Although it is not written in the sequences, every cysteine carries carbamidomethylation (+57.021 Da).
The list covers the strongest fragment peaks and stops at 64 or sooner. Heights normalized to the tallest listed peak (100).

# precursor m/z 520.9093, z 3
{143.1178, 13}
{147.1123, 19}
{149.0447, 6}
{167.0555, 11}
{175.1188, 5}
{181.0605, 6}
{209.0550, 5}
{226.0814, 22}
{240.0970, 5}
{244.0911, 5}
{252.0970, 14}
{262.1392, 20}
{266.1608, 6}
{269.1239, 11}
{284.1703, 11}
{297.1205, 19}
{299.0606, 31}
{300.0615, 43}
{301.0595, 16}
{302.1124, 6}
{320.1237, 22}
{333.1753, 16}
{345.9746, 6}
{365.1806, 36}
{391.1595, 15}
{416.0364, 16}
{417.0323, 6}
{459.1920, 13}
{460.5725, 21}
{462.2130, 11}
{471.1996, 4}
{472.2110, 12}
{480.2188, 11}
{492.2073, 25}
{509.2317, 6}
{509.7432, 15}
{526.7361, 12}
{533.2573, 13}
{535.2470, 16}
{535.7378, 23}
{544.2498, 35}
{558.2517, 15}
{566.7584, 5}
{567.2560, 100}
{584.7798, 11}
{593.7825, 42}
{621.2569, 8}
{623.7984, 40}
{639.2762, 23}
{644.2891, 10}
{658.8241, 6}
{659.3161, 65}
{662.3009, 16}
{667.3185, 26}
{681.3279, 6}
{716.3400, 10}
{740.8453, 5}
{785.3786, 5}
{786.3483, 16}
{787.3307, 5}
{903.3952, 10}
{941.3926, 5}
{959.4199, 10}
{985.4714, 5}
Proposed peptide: ENAIDRAEQ[Deamidated]AEADK (confidence 50%); ENALDRAEQ[Deamidated]AEADK (confidence 50%)
Mass alone cannot separate the I and L versions.
Matched peaks under the best match:
567.2560	y10++
659.3161	y12++
623.7984	y11++
226.0814	b2-H2O
262.1392	y2
147.1123	y1
297.1205	b3-H2O
333.1753	y3
662.3009	y6
558.2517	y10-H2O++
509.7432	y9++
533.2573	y5
472.2110	DRAE internal
462.2130	y4
716.3400	y13++
644.2891	y6-H2O
681.3279	b6-H2O
244.0911	b2

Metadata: This sample is of Homo sapiens origin. Recorded for this sample: strain: U2OS; material: whole cell lysate; method: SILAC (light vs heavy arginine), Q Exactive Top10 DDA. Protease for the digest: trypsin. Precursors were fragmented using HCD.